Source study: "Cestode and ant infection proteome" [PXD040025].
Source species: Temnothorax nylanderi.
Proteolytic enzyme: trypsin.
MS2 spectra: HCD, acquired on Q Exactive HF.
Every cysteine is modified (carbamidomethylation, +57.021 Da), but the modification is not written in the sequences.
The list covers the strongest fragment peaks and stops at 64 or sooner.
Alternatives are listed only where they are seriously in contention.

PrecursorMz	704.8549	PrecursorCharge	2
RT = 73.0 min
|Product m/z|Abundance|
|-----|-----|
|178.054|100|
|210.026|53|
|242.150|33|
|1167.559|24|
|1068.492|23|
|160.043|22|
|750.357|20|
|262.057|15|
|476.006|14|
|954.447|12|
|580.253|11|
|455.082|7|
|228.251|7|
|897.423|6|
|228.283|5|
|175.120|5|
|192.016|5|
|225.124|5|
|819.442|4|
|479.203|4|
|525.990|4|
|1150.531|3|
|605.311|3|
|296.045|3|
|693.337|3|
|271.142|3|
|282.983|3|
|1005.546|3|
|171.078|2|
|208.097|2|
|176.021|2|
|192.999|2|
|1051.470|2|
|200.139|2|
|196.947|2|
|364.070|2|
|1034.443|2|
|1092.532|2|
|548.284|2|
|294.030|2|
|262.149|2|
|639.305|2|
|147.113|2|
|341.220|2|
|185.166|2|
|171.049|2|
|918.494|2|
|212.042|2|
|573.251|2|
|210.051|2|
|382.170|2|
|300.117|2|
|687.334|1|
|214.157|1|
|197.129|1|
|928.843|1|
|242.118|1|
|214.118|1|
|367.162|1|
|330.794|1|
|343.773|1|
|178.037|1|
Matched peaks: 175.120 [y1 +R], 262.149 [y2 +S], 479.203 [y4 +GC], 580.253 [y5 +T], 693.337 [y6 +I], 750.357 [y7 +G], 897.423 [y8 +F], 954.447 [y9 +G], 1068.492 [y10 +N], 1167.559 [y11 +V], 242.150 [b2 +LQ], 341.220 [b3 +V], 1051.470 [y10-NH3], 1150.531 [y11-NH3], 639.305 [y12-H2O^2], 225.124 [b2-NH3], 214.157 [a2], 271.142 [internal VNG]
Call: LQVNGFGITGCSR
Match probability: 0.99
Modified residues: only the fixed ones
Chemical formula: C59H97N19O19S
Precursor error: +1.7 ppm
Intensity explained: 35%
Cleavages seen: 10 of 12
Measured neutral mass: 1407.695 Da
Residues whose order the peaks leave open: L1-Q2, G10-C11